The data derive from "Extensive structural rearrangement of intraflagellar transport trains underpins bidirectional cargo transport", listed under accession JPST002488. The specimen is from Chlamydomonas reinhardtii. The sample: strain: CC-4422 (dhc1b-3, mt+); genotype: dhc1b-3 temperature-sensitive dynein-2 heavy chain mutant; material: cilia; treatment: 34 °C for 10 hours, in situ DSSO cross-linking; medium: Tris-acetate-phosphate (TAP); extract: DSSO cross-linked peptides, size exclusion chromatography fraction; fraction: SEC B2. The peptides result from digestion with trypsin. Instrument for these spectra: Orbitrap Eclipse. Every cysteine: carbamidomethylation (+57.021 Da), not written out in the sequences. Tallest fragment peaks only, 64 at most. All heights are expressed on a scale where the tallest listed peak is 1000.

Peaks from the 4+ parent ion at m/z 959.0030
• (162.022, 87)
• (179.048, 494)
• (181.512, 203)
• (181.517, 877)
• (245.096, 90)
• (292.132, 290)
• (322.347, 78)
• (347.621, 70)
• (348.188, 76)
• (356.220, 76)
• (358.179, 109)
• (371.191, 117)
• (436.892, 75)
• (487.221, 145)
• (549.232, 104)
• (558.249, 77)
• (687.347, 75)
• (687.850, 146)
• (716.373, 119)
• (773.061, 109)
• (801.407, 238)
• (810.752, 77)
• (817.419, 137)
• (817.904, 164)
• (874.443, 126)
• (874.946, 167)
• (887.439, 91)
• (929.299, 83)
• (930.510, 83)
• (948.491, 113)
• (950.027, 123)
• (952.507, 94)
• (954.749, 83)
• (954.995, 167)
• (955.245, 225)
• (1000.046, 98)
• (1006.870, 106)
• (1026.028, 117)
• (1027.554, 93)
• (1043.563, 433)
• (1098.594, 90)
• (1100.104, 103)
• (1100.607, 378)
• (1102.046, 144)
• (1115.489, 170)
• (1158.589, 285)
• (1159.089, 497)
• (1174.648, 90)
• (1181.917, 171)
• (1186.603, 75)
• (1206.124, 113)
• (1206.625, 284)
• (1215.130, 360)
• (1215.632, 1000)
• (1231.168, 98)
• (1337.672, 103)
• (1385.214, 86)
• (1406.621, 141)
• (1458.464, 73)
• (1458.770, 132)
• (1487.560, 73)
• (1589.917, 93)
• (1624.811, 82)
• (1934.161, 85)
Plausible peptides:
- KSYSHITPLAQM[Oxidation]NFISTLVNIMEGVLKPENLSNK (prob. 90%)
Calculated monoisotopic mass: 3831.9903 Da | Intensity explained: 27% | Bonds covered: 12 of 33 | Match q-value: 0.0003 | Measured neutral mass: 3831.983 Da | Order not shown by the fragments: K1-S2, Y3-I6, P8-L9, Q11-M12, N13-F14, T17-I21, M22-K27, P28-L31, S32-K34
Labelled peaks:
• (162.022, 87) unknown
• (179.048, 494) unknown
• (181.512, 203) unknown
• (181.517, 877) unknown
• (245.096, 90) unknown
• (292.132, 290) unknown
• (322.347, 78) unknown
• (347.621, 70) unknown
• (348.188, 76) y3
• (356.220, 76) unknown
• (358.179, 109) unknown
• (371.191, 117) unknown
• (436.892, 75) unknown
• (487.221, 145) unknown
• (549.232, 104) unknown
• (558.249, 77) unknown
• (687.347, 75) b12^2+
• (687.850, 146) unknown
• (716.373, 119) b6
• (773.061, 109) unknown
• (801.407, 238) y7
• (810.752, 77) unknown
• (817.419, 137) b7
• (817.904, 164) b14^2+
• (874.443, 126) b15^2+
• (874.946, 167) b15^2+ isotope
• (887.439, 91) unknown
• (929.299, 83) unknown
• (930.510, 83) unknown
• (948.491, 113) unknown
• (950.027, 123) unknown
• (952.507, 94) unknown
• (954.749, 83) prec-NH3^4+
• (954.995, 167) prec-NH3^4+ isotope
• (955.245, 225) prec-NH3^4+ 2nd isotope
• (1000.046, 98) y18^2+
• (1006.870, 106) unknown
• (1026.028, 117) unknown
• (1027.554, 93) b9
• (1043.563, 433) y19^2+
• (1098.594, 90) b10
• (1100.104, 103) y20^2+
• (1100.607, 378) unknown
• (1102.046, 144) unknown
• (1115.489, 170) unknown
• (1158.589, 285) unknown
• (1159.089, 497) unknown
• (1174.648, 90) unknown
• (1181.917, 171) unknown
• (1186.603, 75) unknown
• (1206.124, 113) unknown
• (1206.625, 284) y32^3+
• (1215.130, 360) unknown
• (1215.632, 1000) unknown
• (1231.168, 98) unknown
• (1337.672, 103) b24-H2O^2+
• (1385.214, 86) unknown
• (1406.621, 141) unknown
• (1458.464, 73) unknown
• (1458.770, 132) y13
• (1487.560, 73) unknown
• (1589.917, 93) unknown
• (1624.811, 82) unknown
• (1934.161, 85) unknown